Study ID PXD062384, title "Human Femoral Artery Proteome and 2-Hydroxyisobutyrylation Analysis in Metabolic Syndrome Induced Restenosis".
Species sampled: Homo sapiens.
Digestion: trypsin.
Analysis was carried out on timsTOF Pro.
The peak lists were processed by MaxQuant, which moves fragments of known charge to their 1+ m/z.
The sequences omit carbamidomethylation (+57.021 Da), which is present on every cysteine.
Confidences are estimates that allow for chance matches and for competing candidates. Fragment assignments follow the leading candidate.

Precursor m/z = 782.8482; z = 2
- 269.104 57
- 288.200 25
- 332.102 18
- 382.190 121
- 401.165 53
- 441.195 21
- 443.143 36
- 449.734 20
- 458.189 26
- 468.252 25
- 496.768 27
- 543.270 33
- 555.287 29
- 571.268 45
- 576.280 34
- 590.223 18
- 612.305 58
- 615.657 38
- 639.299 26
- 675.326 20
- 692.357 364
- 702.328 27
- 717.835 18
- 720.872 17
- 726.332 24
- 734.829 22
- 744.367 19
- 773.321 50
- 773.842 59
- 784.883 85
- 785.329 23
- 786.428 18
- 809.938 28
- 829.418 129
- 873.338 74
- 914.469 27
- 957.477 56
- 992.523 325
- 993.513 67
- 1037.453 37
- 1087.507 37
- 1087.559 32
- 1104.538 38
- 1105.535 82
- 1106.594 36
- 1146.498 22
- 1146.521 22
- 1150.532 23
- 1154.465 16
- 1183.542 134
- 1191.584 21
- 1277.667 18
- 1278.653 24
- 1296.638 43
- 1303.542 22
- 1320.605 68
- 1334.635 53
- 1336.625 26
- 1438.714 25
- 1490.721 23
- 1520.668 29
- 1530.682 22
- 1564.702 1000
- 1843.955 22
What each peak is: y2 +LR (288.20) | y5 +PCF (692.36) | y6 +H (829.42) | y7 +Q (957.48) | y8 +F (1104.54) | y10 +TE (1334.64) | b3 +DDT (332.10) | b7 (873.34) | y5-NH3 (675.33) | y8-NH3 (1087.51) | b4-H2O (443.14) | precursor-H2O^2+ (773.84)
Peptide: DDTEFQHPCFLR (0.99)
Molecular formula: C68H97N19O22S
Error: +2.7 ppm
Explained intensity: 23%
Protein match: Heat shock factor protein 1 (HSF1, Q00613)
Location: 95-106
Taxon: Homo sapiens
Residues the ladder does not order: P8-F10, L11-R12